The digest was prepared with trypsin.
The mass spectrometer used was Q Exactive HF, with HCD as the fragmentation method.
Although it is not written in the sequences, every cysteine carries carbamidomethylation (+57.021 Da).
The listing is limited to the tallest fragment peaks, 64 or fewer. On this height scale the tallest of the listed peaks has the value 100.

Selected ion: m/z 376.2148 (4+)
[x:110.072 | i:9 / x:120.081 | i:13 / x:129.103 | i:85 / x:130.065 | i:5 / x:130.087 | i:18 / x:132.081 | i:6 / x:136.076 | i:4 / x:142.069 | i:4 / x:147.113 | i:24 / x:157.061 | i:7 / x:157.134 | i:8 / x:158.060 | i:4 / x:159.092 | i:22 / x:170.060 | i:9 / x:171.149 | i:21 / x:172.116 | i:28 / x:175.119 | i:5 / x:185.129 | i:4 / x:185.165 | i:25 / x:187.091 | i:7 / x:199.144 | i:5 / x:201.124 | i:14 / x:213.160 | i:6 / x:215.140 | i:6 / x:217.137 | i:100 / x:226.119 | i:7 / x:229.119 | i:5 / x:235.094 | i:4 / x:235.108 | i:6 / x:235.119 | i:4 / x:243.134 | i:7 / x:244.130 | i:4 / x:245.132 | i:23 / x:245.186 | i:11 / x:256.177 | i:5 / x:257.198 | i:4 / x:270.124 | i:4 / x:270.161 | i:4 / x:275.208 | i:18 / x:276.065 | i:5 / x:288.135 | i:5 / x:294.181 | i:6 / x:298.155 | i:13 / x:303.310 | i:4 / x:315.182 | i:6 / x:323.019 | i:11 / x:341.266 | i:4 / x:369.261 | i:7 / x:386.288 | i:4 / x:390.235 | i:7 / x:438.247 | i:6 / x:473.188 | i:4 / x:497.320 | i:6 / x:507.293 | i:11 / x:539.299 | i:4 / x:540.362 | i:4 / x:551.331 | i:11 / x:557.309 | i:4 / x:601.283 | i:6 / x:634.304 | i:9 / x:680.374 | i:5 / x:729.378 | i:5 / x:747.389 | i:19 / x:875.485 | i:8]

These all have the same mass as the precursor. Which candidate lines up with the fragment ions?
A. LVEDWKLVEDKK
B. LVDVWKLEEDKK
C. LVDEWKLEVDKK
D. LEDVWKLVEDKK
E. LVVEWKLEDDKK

(E)

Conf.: high
Fragment ions:
- 129.103: y1-H2O
- 185.165: a2
- 147.113: y1
- 159.092: W immonium
- 747.389: y6
- 275.208: y2
- 130.087: y1-NH3
- 634.304: y5
- 875.485: y7
- 390.235: y3
- 438.247: y7(2+)
- 213.160: b2
- 729.378: y6-H2O
- 473.188: int LEDD
- 257.198: y2-H2O
- 244.130: y4-H2O(2+)
- 557.309: int EWKL